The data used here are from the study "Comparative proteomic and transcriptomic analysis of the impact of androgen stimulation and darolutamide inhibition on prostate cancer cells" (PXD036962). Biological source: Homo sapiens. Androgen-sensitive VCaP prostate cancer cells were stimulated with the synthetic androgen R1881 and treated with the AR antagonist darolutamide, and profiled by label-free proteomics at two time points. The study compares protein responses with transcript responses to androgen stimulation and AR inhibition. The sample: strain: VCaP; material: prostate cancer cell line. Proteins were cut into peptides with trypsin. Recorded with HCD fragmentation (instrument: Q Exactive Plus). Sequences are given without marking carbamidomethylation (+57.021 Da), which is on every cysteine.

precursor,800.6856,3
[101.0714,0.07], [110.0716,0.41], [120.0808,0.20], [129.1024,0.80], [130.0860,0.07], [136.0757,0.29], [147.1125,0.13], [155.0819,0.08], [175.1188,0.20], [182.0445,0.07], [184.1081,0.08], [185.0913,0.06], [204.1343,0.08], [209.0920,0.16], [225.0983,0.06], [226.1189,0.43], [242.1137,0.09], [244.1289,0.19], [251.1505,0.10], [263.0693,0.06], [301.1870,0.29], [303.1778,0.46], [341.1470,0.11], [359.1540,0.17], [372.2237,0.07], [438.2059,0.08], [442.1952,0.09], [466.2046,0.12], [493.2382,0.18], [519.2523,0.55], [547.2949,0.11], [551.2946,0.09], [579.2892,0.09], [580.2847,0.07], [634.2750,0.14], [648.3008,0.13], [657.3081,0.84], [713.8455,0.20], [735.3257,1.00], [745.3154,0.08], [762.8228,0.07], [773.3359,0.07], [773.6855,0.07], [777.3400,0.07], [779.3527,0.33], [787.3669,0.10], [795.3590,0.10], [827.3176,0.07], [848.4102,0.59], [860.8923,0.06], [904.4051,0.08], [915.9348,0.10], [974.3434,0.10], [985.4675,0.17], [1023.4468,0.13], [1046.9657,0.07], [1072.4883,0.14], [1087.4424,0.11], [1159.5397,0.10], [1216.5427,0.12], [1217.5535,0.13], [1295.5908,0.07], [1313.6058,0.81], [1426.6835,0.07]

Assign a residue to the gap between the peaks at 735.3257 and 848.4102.
Here the gap is 113.0845, a match for leucine or isoleucine (L/I) with its residue mass of 113.0841.

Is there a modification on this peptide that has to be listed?
Yes, it carries oxidation on M4 and oxidation on M8.

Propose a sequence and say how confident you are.
- DKDM(+15.99)SSFM(+15.99)LPGSSHITDSEQR: 99%

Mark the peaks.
{"175.1188": "y1", "303.1778": "y2", "519.2523": "y4", "634.2750": "y5", "735.3257": "y6", "848.4102": "y7", "985.4675": "y8", "493.2382": "y8(2+)", "1072.4883": "y9", "1159.5397": "y10", "1216.5427": "y11", "1313.6058": "y12", "657.3081": "y12(2+)", "1426.6835": "y13", "713.8455": "y13(2+)", "787.3669": "y14(2+)", "860.8923": "y15(2+)", "904.4051": "y16(2+)", "244.1289": "b2", "359.1540": "b3", "827.3176": "b7", "974.3434": "b8", "1087.4424": "b9", "1295.5908": "y12-H2O", "648.3008": "y12-H2O(2+)", "226.1189": "b2-H2O", "341.1470": "b3-H2O", "442.1952": "b4-CH4SO", "1023.4468": "b9-CH4SO", "779.3527": "p-CH4SO(3+)", "155.0819": "int PG", "225.0983": "int SH", "242.1137": "int PGS", "251.1505": "int HI", "263.0693": "int DM(+15.99)", "466.2046": "int PGSSH", "579.2892": "int PGSSHI", "101.0714": "imm(Q)", "110.0716": "imm(H)", "120.0808": "imm(F)", "1217.5535": "y11 M+1"}

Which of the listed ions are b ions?
b2, b3, b7, b8 and b9.

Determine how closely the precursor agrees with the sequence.
The m/z calculates to 800.6863, so the error is -0.8 ppm.

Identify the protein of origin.
Protein prune homolog 2 (PRUNE2, Q8WUY3), residues 1226 to 1246.

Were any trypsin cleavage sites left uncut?
Cleavage was missed after K2, for a total of 1.